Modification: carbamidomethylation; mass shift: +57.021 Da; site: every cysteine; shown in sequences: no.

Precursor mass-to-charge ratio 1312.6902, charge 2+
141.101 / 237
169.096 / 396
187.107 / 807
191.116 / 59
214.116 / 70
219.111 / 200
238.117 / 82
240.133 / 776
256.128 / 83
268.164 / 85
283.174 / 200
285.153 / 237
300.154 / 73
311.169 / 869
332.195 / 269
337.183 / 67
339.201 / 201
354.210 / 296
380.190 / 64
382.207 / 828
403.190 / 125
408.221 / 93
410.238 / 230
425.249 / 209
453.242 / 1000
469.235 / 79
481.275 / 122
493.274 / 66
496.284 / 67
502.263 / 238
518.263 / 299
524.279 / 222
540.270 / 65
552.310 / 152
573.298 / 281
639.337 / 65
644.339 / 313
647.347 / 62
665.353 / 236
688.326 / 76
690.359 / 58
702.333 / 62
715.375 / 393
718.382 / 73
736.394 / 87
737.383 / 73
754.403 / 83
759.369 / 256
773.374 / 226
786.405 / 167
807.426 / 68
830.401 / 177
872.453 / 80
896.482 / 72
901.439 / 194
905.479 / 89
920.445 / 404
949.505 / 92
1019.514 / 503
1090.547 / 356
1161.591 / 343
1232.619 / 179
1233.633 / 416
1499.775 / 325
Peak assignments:
ion	m/z
y(2)	187.11
y(8)	639.34
b(2)	219.11
b(3)	332.20
b(5)	518.26
b(7)	702.33
b(8)	773.37
b(9)	920.45
b(10)	1019.51
b(11)	1090.55
b(12)	1161.59
b(13)	1232.62
b(16)	1499.78
y(2)-H2O	169.10
y(3)-H2O	240.13
y(4)-H2O	311.17
a(2)	191.12
int. AAA	214.12
int. PSA-H2O	238.12
int. PSA	256.13
int. APV	268.16
int. AAAA	285.15
int. LAD	300.15
int. AAPV	339.20
int. PAAAA	382.21
int. PVAAA	410.24
int. PAAAAA	453.24
int. PSAFV	502.26
int. PSAFVA	573.30
Potential peptides: {"AFLADPSAFVAAAPVAAATTAAPAAAAAPA": "90%"}
Mods: none | Molecular formula: C120H186N30O36 | Theoretical neutral mass: 2623.3646 Da | Precursor error: +0.5 ppm | Cleavages seen: 13 of 29 | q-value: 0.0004 | Source protein: Large ribosomal subunit protein uL10 (RPLP0, P05388) | Organism: Homo sapiens | Neutral mass: 2623.366 Da | Peptide ends: one end was not made by the enzyme | Residues whose order the peaks leave open: A1-F2, A4-D5, P6-S7, P14-A16, A17-A22, P23-A28, P29-A30

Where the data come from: Species of origin: Homo sapiens. The sample: strain: peripheral blood mononuclear cells; material: whole cell lysate; extract: affinity pull-down on immobilised UNC0965 (biotinylated UNC0638). Digest: trypsin. Instrument = Q Exactive. Fragment peaks have been charge-reduced to 1+ wherever their charge could be determined.